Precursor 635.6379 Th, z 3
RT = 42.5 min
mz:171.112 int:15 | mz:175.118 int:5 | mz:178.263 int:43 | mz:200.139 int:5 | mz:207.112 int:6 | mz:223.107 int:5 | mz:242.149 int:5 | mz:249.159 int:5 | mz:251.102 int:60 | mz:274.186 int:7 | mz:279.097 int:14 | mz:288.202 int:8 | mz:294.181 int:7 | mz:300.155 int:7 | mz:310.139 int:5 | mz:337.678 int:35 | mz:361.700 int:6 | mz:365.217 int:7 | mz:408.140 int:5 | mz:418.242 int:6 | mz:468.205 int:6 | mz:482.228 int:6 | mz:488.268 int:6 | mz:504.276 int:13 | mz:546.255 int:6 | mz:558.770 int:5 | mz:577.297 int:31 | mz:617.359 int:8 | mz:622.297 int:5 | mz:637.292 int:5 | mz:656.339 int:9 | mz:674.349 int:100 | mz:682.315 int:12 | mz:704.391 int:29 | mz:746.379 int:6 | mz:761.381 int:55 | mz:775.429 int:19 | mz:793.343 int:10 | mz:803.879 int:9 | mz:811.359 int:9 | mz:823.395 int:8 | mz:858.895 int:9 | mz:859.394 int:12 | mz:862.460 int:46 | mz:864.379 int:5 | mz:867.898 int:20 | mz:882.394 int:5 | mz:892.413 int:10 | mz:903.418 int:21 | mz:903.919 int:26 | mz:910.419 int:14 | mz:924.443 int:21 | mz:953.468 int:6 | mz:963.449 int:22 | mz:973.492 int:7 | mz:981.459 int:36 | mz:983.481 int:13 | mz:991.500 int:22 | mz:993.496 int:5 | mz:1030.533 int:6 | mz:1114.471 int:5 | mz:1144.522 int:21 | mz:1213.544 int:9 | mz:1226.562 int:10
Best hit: VAELEHGSSAYSPPDAFK, 0.99
Mods: none | Molecular formula: C85H125N21O29 | Mass error: -1.7 ppm | Explained intensity: 62% | Bonds covered: 13 of 17 | Protein: Neuronal pentraxin receptor (NPTXR, A0A096NK41) | Residues: 278-295 | Order taken from the database: L4-E5, G7-S8, P14-D15, F17-K18
Peaks accounted for: y2 = 294.18; y3 = 365.22; y5 = 577.30; y6 = 674.35; y6^2+ = 337.68; y7 = 761.38; y8 = 924.44; y12 = 1226.56; y13^2+ = 682.32; y16^2+ = 867.90; y17^2+ = 903.42; b2 = 171.11; b3 = 300.16; b8 = 823.40; b9 = 910.42; b10 = 981.46; b11 = 1144.52; y6-H2O = 656.34; y16-H2O^2+ = 858.90; y16-NH3^2+ = 859.39; b9-H2O = 892.41; b10-H2O = 963.45; b10-H2O^2+ = 482.23; b12-H2O = 1213.54; a10 = 953.47; YS-CO internal = 223.11; YS internal = 251.10; PPD internal = 310.14; y17^2+ M+1 = 903.92
Probable second peptide in the scan: DYESASLTEVR, charge 2, m/z 635.30; its peaks: y1 = 175.12; y2 = 274.19; b2 = 279.10; b3 = 408.14; y4 = 504.28; y5 = 617.36; y6 = 704.39; y7 = 775.43; y8 = 862.46; y9 = 991.50

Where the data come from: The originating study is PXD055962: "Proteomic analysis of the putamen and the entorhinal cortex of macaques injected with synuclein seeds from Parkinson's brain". Putamen and entorhinal cortex patches lysed in RIPA; 5 µg protein short SDS-PAGE, in-gel trypsin digestion, peptide extraction; label-free LC-MS/MS on Orbitrap Fusion Lumos. Experimental condition: organism: Papio (baboon). Digestion enzyme: trypsin. Run on Orbitrap Fusion Lumos, fragmented with HCD.